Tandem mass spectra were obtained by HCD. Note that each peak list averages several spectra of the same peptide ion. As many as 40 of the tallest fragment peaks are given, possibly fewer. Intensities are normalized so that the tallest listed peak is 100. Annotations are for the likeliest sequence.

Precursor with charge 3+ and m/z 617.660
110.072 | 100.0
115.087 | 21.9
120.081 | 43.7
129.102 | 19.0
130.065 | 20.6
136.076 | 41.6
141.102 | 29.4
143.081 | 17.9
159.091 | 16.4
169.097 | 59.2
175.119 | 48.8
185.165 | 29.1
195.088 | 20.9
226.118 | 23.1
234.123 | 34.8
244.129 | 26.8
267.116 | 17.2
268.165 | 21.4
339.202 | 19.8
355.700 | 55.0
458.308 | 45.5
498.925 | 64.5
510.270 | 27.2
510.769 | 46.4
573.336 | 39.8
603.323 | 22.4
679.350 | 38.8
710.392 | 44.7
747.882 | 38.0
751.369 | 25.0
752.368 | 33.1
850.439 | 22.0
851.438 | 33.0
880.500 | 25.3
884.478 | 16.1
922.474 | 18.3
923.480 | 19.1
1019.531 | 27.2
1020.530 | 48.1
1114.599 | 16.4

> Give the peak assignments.
110.07 imm(H) | 498.93 y13+++ | 355.70 y6++ | 175.12 y1 | 458.31 y4 | 710.39 y6 | 136.08 imm(Y) | 573.34 y5 | 679.35 y12++ | 747.88 y13++ | 244.13 b2 | 880.50 y8 | 226.12 b2-H2O | 195.09 internal-HG | 339.20 b3-H2O | 1114.60 y10 | 159.09 imm(W)

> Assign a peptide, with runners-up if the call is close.
VT[Carbamyl]IHGWAYGIHDGLLR (99%)